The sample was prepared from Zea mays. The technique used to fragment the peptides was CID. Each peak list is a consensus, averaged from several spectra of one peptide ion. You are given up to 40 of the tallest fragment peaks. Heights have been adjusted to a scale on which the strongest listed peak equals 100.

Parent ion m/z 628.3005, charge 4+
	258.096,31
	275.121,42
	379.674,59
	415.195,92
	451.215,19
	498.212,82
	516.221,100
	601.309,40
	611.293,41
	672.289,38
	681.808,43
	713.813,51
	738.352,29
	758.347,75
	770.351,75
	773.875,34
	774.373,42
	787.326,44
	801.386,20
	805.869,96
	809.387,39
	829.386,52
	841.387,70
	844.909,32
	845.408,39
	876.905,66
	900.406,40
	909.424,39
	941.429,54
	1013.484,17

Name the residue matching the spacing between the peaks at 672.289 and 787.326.
Spacing 115.037 -> aspartate (D), residue mass 115.027.

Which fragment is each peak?
ion	m/z
b2	275.12
b7++	379.67
b8++	415.20
b5-H2O	498.21
b5	516.22
b6-H2O	611.29
y6	672.29
y12-CH4SO++	681.81
y12++	713.81
y13-CH4SO++	738.35
b7	758.35
y13++	770.35
y7	787.33
a8	801.39
b15++	805.87
y15-CH4SO++	809.39
b8	829.39
y15++	841.39
y16-CH4SO++	844.91
y16-CH4SO++ M+1	845.41
y16++	876.91
b9	900.41
y17-CH4SO++	909.42
y17++	941.43
y9	1013.48

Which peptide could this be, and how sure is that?
HHPGSIEAAAIM[Oxidation]EHILDGSSFM[Oxidation]K
Probability: 99%

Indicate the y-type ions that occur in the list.
y6, y7, y9, y12, y13, y15, y16 and y17.

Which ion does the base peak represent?
m/z: 516.221 | Ion: b5 | Description: the first 5 residues (HHPGS), charge 1+